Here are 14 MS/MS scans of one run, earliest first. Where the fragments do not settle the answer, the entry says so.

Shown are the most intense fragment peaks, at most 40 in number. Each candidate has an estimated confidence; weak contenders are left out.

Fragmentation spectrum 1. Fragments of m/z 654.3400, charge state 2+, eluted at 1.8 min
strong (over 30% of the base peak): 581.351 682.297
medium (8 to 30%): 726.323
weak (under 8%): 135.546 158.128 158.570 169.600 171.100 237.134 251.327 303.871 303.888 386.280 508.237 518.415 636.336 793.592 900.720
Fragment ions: no ion series assigned
Best candidate: unassigned

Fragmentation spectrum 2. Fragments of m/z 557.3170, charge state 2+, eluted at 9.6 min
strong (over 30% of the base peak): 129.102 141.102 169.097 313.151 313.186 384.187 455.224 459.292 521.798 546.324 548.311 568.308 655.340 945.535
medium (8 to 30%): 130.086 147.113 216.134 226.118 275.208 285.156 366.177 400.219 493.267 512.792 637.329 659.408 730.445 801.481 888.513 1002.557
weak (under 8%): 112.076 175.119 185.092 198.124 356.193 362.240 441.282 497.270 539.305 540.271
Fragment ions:
- y1, 147.113
- y2, 275.208
- y8 2+, 493.267
- y1-H2O, 129.102
- y1-NH3, 130.086
- b2-H2O, 226.118
- a2, 216.134
- precursor-H2O 2+, 548.311
Best candidate: KDQQLEPKK
Estimated probability: 55%

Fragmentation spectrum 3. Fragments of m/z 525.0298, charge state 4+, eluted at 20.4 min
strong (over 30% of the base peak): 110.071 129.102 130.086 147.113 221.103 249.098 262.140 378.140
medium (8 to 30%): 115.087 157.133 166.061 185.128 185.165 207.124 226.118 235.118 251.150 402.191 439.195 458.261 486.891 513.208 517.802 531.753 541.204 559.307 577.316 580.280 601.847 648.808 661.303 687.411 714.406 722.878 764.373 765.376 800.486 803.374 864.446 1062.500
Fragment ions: no ion series assigned
Best candidate: no reliable match

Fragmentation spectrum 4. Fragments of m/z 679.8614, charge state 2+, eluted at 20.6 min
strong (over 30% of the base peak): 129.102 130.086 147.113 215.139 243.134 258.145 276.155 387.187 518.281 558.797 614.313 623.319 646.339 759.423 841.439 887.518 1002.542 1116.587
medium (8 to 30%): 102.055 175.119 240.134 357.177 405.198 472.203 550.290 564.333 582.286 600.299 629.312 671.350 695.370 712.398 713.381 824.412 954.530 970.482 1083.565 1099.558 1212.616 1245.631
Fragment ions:
- y1, 147.113
- y2, 276.155
- y9, 1116.587
- y9 2+, 558.797
- y10, 1245.631
- y10 2+, 623.319
- b2, 243.134
- b9, 1083.565
- b10, 1212.616
- y1-H2O, 129.102
- y1-NH3, 130.086
- y2-H2O, 258.145
- y9-NH3, 1099.558
- y9-NH3 2+, 550.290
- a2, 215.139
- precursor-NH3 2+, 671.350
- imm(E), 102.055
Best candidate: IEELEAELREK
Estimated probability: 65%
Other contenders: LELERKDQAEK (confidence 10%)

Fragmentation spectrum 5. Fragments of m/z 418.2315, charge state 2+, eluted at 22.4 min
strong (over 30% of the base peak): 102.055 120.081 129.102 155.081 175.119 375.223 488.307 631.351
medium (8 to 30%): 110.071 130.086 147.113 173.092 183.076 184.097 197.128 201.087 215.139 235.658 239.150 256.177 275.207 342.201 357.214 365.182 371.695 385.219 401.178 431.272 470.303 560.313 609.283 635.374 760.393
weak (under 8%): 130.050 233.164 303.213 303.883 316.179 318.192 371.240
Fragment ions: no ion series assigned
Best candidate: no confident match

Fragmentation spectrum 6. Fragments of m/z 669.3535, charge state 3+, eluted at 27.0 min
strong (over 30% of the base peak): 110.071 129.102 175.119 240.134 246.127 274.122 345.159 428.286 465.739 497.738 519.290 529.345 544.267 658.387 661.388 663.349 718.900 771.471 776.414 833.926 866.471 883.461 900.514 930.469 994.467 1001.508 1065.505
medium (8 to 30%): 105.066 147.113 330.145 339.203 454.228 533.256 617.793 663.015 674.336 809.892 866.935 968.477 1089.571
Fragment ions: no ion series assigned
Best candidate: not identified

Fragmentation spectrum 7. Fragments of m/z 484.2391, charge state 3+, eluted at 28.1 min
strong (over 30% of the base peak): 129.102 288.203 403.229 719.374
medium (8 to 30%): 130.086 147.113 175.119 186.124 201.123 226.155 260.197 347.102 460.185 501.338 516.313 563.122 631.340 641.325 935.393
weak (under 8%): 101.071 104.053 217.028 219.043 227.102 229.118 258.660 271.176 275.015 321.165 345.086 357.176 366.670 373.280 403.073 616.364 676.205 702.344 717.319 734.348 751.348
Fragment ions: no ion series assigned
Best candidate: no peptide assigned

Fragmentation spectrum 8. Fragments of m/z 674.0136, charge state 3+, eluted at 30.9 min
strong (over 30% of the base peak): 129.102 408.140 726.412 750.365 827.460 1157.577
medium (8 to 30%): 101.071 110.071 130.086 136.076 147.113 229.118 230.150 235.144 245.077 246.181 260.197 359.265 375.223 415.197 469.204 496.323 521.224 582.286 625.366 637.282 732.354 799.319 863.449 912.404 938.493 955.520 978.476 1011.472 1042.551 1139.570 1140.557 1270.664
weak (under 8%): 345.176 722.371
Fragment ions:
- y1, 147.113
- y2, 246.181
- y3, 359.265
- y4, 496.323
- y5, 625.366
- y6, 726.412
- y7, 827.460
- y8, 955.520
- y9, 1042.551
- b2, 230.150
- b3, 345.176
- b5, 637.282
- b6, 750.365
- b7, 863.449
- y1-H2O, 129.102
- y1-NH3, 130.086
- y8-NH3, 938.493
- y10-NH3, 1139.570
- b6-H2O, 732.354
- a6, 722.371
- DE internal, 245.077
- DEY internal, 408.140
- TTEH internal, 469.204
- DEYL internal, 521.224
- imm(Q), 101.071
- imm(H), 110.071
- imm(Y), 136.076
Best candidate: TKDEYLINSQTTEHIVK picked at isotope +1
Estimated probability: 90%

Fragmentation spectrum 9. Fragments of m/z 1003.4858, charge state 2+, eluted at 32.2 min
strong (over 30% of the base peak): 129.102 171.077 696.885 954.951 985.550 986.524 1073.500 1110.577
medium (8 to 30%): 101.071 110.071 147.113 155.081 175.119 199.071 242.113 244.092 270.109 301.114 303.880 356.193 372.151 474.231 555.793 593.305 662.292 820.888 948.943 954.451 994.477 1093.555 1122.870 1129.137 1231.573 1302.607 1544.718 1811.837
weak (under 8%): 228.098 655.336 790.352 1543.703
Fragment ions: no ion series assigned
Best candidate: no reliable match

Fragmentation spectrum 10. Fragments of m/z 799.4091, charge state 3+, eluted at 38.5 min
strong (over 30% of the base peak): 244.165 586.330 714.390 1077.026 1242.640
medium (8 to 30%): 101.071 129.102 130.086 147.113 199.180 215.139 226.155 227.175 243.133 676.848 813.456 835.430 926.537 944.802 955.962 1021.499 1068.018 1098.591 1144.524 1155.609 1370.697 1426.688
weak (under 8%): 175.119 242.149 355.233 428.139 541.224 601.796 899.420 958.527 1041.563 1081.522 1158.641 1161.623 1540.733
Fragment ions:
- y1, 147.113
- y2, 244.165
- y15 2+, 835.430
- b2, 243.133
- b19 2+, 1077.026
- y1-H2O, 129.102
- y1-NH3, 130.086
- y2-H2O, 226.155
- b19-H2O 2+, 1068.018
- a2, 215.139
- imm(Q), 101.071
Best candidate: ELLEQNPGKFEELERAPGDPK
Estimated probability: 60%

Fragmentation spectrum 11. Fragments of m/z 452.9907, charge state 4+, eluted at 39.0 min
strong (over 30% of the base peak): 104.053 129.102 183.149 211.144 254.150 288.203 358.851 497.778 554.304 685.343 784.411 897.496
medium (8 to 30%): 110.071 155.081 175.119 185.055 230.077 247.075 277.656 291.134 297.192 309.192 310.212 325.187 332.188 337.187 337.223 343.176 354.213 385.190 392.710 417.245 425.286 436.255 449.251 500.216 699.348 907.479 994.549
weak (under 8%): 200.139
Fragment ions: no ion series assigned
Best candidate: unknown

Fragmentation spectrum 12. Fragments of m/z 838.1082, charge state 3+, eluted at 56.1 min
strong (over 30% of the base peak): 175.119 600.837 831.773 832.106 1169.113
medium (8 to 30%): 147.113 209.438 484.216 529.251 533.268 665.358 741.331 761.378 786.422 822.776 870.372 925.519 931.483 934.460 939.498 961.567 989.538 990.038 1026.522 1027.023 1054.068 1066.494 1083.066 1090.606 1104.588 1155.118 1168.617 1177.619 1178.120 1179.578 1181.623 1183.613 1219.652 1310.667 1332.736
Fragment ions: no ion series assigned
Best candidate: no confident match

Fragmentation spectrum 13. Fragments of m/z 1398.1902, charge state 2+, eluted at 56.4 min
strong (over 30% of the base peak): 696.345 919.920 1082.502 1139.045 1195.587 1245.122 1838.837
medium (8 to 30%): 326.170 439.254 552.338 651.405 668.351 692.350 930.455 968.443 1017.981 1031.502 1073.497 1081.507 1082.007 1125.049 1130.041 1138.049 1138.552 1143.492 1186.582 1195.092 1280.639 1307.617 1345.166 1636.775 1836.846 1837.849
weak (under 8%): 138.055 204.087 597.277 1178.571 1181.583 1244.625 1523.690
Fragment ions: no ion series assigned
Best candidate: unknown

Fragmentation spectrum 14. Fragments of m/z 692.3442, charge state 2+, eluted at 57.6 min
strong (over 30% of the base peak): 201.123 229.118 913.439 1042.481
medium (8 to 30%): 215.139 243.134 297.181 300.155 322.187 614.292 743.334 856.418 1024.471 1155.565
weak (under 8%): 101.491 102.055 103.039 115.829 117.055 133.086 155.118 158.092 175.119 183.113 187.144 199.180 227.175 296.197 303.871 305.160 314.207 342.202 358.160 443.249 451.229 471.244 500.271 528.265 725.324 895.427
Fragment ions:
- y7, 913.439
- y8, 1042.481
- y9, 1155.565
- b2, 229.118
- b3, 342.202
- b4, 471.244
- y7-H2O, 895.427
- y8-H2O, 1024.471
- a2, 201.123
- a3, 314.207
- a4, 443.249
- LE-CO internal, 215.139
- LE internal, 243.134
- DLE internal, 358.160
- imm(E), 102.055
Best candidate: LDLEDVKNM[+15.9949]YK
Estimated probability: 35%

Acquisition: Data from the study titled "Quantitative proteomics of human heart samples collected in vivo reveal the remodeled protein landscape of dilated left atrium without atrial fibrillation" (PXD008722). The sample was sourced from Homo sapiens. Conditions of this sample: material: right atrium biopsy; clinical group: mitral valve regurgitation; fraction: 10. Digested with trypsin. Fragmentation by HCD; spectra measured on Q Exactive.